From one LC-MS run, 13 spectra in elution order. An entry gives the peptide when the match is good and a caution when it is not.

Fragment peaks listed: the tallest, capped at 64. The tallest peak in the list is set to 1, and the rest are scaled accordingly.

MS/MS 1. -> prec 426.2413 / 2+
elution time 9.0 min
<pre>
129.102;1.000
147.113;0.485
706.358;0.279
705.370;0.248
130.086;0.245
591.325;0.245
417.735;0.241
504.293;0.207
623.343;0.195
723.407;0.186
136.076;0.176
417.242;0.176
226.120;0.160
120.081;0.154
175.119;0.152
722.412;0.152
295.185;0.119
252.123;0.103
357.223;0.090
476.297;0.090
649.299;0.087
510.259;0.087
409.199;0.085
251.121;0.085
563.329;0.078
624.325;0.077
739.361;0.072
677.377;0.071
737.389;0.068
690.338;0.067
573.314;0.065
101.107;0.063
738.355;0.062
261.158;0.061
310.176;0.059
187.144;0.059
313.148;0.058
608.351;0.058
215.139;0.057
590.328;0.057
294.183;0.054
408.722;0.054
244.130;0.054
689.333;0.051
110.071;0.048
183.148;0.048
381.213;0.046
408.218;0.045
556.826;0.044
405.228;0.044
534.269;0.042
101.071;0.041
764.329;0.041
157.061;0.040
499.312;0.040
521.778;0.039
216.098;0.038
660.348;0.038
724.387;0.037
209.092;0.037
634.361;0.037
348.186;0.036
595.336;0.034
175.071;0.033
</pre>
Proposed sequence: RTVFSNK, low
Ions assigned:
imm K	101.107
imm F	120.081
y1-18	129.102
y1-17	130.086
y1	147.113
y2-17	244.130
y2	261.158
y3	348.186
b3	357.223
p-18(2+)	417.242
p-17(2+)	417.735
a4	476.297
b4	504.293
a5	563.329
b5-18	573.314
b5	591.325
a6	677.377
b6	705.370
Likely interfering peptide: KVIEAYK (2+, m/z 425.76): y2 310.176, y3 381.213, y4 510.259, y5 623.343, y6 722.412

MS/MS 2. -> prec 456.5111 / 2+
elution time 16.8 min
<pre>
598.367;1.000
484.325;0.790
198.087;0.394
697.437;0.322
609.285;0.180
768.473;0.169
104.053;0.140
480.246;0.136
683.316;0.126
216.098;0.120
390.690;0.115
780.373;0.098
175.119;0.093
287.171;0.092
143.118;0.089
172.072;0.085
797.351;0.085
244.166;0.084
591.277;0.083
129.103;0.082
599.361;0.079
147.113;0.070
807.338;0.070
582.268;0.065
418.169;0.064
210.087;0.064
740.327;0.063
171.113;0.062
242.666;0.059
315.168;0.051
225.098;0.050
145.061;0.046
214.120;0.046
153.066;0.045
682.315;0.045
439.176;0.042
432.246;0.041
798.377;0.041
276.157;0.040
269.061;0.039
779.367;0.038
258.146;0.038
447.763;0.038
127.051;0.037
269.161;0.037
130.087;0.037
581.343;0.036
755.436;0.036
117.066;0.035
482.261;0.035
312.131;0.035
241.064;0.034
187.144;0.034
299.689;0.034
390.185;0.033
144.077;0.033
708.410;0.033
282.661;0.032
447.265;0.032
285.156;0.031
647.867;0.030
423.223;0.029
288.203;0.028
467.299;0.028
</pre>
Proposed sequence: no reliable match
Part of the spectrum fits: GSAVNPVLR (2+, m/z 456.77): b2 145.061, y1 175.119, b3 216.098, y2 288.203, b4 315.168, y4 484.325, y5 598.367, y6 697.437, y7 768.473

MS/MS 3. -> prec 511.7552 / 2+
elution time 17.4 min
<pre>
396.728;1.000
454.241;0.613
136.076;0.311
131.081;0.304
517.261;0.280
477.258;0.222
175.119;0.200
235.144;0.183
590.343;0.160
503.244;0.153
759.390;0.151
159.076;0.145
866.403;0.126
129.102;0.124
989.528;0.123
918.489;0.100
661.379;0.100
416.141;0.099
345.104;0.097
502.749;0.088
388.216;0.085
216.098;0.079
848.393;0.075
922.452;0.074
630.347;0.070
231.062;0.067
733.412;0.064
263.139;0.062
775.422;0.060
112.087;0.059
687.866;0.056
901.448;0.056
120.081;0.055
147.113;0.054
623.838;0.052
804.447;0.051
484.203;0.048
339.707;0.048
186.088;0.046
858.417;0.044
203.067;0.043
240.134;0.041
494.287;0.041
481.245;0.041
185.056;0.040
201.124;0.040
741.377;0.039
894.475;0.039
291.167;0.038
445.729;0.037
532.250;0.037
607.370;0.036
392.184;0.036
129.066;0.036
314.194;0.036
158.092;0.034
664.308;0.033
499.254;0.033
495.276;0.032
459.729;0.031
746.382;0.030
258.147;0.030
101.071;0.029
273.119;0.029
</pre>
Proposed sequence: unknown
Part of the spectrum fits: SAGAGSLANATDKIEK (3+, m/z 511.60): y1 147.113, b2 159.076, b3 216.098, y6 733.412, y7 804.447, y8 918.489, y9 989.528

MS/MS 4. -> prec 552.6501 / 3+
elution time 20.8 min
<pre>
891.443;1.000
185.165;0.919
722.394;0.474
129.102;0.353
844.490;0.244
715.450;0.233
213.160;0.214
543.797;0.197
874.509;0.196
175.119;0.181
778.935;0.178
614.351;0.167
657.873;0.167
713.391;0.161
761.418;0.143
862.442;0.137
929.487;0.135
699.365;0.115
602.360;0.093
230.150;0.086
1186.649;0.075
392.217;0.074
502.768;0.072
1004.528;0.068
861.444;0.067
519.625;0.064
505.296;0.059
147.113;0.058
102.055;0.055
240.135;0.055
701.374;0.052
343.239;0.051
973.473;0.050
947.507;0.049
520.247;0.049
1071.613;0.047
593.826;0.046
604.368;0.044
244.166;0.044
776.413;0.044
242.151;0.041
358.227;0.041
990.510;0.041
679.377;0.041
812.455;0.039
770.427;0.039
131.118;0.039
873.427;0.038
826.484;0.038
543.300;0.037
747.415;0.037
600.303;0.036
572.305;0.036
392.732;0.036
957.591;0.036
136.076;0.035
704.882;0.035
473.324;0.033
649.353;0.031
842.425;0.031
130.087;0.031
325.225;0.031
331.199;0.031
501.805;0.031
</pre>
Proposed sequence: none found
Part of the spectrum fits: VINGDVLTGSK (2+, m/z 551.81): y1 147.113, b2 213.160, y4 392.217, y5 505.296, y6 604.368, y8 776.413, b8 812.455

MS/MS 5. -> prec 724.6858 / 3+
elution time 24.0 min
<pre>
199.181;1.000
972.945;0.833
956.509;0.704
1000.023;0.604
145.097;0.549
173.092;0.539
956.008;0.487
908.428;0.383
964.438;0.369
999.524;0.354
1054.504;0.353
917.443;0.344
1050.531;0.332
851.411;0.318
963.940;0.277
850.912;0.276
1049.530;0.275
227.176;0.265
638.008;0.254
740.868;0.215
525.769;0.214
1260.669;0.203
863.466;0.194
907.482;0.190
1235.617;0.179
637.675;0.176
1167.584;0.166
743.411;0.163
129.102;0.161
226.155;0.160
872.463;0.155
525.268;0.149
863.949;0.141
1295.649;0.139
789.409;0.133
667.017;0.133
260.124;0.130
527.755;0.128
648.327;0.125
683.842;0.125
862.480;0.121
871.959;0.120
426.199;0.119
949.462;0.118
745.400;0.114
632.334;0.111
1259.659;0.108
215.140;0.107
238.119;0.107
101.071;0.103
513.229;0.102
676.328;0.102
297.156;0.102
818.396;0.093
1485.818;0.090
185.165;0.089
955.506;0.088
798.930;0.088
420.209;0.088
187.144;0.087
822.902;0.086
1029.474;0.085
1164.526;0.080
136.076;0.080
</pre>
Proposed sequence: unidentified
Part of the spectrum fits: TASPAQEPKPLPYLQQTGDK (3+, m/z 723.71): b2 173.092, b3 260.124, y4 420.209, y6 676.328, y7 789.409, y9 1049.530, y11 1259.659

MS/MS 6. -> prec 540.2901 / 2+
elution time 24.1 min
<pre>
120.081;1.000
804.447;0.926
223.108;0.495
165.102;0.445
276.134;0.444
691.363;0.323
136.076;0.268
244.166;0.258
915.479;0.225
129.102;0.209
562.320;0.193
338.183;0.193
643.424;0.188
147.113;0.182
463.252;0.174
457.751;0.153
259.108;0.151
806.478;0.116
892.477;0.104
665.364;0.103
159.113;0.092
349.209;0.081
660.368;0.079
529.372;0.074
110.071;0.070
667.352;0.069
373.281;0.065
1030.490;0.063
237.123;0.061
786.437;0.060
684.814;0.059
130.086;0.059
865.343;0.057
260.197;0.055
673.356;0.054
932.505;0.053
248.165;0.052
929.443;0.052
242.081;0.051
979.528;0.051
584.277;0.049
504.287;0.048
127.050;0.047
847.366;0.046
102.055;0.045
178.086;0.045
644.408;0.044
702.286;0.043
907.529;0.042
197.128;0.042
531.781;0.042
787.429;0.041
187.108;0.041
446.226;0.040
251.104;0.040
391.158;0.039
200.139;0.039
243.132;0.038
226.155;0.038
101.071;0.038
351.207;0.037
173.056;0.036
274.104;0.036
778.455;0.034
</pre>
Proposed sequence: GDTYNGVLLK, high
Monoisotopic mass: 1078.5659 Da | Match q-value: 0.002
Ions assigned:
y1-18	129.102
y1-17	130.086
imm Y	136.076
y1	147.113
b2	173.056
y2	260.197
b3	274.104
y3	373.281
y5	529.372
p-17(2+)	531.781
y7	806.478
y8	907.529

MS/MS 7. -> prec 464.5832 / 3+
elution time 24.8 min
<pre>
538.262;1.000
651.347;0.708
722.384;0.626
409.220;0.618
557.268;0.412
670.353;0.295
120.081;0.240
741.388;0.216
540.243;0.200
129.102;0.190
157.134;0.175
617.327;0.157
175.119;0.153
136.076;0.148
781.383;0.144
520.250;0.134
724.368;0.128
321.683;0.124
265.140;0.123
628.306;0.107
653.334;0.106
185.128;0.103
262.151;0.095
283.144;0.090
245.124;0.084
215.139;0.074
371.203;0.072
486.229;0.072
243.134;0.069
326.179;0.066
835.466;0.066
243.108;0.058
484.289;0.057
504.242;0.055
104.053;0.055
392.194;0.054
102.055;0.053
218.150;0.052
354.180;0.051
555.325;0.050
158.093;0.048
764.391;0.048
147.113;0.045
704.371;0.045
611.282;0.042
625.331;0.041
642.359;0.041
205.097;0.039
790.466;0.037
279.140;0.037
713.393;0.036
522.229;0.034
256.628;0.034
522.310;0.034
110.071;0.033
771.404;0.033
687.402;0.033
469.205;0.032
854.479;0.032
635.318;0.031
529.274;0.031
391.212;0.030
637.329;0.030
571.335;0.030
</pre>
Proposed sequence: none found

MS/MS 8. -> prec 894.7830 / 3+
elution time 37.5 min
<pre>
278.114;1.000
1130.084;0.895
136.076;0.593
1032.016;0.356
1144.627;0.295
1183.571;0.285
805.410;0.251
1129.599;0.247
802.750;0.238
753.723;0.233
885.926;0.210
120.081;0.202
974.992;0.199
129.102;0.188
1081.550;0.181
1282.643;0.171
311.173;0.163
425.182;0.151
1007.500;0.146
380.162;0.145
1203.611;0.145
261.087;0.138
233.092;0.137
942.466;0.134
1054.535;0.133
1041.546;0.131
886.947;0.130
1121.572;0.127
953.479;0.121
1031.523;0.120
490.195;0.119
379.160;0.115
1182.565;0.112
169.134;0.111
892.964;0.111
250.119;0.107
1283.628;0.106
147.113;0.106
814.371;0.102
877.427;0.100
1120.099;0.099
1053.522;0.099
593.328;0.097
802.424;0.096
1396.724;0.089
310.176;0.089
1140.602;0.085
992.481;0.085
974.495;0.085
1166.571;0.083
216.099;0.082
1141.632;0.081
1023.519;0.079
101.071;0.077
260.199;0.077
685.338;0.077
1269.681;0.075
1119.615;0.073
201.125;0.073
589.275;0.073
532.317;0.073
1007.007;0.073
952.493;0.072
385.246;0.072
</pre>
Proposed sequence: not identified
Part of the spectrum fits: QSYQVETFPDFGELK (2+, m/z 894.43): y1 147.113, b2 216.099, y2 260.199, b3 379.160, y5 593.328, y7 805.410, y9 1053.522, y10 1182.565

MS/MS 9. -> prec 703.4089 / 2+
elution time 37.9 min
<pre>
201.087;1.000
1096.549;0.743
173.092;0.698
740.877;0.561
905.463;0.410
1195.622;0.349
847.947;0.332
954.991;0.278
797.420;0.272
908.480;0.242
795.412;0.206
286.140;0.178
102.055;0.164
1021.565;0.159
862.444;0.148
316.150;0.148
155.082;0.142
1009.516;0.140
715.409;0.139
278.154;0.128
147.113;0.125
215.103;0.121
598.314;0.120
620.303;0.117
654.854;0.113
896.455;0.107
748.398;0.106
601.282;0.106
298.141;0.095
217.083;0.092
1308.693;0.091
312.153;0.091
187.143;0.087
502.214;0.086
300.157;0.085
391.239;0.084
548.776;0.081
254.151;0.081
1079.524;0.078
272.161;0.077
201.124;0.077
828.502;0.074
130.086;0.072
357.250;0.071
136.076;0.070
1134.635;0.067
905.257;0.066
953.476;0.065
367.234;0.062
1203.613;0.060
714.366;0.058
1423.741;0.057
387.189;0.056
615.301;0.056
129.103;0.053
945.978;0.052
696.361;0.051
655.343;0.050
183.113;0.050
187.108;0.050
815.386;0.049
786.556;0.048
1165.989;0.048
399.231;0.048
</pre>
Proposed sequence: LSALLITYNEIR, high
Monoisotopic mass: 1404.7977 Da | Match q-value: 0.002
Ions assigned:
imm E	102.055
imm Y	136.076
b2-18	183.113
b2	201.124
b3-18	254.151
b3	272.161
b4-18	367.234
y3-18	399.231
y6	795.412
y7	908.480
y8	1021.565
y9	1134.635

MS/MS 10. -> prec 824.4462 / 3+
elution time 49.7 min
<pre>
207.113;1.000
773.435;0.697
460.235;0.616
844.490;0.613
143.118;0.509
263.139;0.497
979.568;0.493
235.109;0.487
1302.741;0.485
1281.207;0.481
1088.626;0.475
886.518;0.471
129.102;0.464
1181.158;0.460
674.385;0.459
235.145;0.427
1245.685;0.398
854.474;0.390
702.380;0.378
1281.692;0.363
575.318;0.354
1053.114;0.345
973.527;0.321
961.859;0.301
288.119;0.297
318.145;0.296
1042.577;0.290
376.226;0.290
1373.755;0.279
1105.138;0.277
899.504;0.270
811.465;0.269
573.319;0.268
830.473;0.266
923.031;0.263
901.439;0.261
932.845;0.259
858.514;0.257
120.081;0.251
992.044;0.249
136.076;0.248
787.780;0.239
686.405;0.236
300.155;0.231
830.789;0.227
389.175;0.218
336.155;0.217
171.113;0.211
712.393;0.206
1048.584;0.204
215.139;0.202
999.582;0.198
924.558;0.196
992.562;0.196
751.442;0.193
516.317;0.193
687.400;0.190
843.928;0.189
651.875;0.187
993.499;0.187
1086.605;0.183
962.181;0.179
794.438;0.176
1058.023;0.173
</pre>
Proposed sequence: not identified
Part of the spectrum fits: SFTADTLAEGQAFLETLKAPYVLKADGLAAGK (4+, m/z 824.94): b2 235.109, b3 336.155, y6 516.317, y8 702.380, y9 830.473, y13 1302.741

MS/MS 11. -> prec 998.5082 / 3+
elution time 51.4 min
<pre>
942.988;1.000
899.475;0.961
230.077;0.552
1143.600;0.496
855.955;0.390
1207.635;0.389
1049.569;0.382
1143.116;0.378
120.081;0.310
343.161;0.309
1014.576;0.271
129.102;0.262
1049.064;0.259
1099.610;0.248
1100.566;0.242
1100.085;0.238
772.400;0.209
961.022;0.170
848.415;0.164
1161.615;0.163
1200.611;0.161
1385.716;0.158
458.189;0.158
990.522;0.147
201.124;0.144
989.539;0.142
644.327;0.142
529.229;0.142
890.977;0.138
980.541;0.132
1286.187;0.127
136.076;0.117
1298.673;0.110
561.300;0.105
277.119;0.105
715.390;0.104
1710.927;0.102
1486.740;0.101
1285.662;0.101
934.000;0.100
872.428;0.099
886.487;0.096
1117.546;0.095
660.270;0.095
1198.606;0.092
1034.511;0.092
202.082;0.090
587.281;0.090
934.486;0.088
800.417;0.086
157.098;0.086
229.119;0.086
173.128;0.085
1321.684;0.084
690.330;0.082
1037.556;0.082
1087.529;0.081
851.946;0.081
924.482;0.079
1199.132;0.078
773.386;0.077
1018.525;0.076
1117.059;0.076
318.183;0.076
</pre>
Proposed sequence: GLFEFSNYDPIPIEEVEPWTDIVKR, high
Monoisotopic mass: 2992.4858 Da | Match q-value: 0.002
Ions assigned:
imm F	120.081
imm Y	136.076
b3	318.183
y14(2+)	855.955
y16(2+)	961.022
y8	1014.576
y17(2+)	1018.525
y18(2+)	1100.085
y9	1143.600
y20(2+)	1200.611
y14	1710.927

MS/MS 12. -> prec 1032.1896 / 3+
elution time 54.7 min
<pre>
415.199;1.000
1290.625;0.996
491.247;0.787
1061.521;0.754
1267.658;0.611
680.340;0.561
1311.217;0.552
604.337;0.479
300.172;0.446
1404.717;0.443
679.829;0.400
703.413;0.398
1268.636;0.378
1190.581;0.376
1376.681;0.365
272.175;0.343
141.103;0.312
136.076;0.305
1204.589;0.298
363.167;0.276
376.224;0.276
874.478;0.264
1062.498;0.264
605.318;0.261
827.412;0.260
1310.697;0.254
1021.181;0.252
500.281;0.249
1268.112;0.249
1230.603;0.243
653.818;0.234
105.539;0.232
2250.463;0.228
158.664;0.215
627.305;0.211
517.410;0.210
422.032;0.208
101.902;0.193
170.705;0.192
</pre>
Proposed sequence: LWDIDSPTLYTAITTITQDNEVIDTQK, high
Monoisotopic mass: 3093.5394 Da | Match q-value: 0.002
Ions assigned:
imm Y	136.076
a2	272.175
b2	300.172
y3	376.224
b3	415.199
y4	491.247
y5	604.337
y6	703.413
b7	827.412
y9	1061.521
b10	1204.589
y11	1290.625
b12	1376.681

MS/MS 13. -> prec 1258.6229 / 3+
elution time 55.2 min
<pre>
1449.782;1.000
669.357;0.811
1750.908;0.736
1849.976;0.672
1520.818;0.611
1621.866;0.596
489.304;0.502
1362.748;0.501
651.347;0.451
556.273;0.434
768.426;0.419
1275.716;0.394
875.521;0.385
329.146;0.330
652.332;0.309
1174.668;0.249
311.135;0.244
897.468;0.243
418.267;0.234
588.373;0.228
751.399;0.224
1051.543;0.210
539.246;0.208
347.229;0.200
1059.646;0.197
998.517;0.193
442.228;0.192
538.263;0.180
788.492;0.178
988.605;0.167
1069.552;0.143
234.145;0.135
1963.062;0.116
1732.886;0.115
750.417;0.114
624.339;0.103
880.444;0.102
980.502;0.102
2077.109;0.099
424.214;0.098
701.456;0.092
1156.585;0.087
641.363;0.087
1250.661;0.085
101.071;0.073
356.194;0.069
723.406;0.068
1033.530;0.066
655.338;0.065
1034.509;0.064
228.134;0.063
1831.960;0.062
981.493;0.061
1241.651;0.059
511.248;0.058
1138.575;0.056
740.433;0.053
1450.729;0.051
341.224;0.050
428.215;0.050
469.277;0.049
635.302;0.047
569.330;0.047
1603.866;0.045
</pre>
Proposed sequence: no reliable match

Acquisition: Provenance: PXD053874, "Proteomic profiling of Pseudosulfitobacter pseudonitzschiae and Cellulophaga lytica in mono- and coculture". The study covers Cellulophaga lytica and Pseudosulfitobacter pseudonitzschiae. Conditions of this sample: material: cells from agar colonies; medium: RMAR agar (1.2% agar). The enzyme used for digestion was trypsin. Fragmentation by HCD; spectra measured on Orbitrap Exploris 480.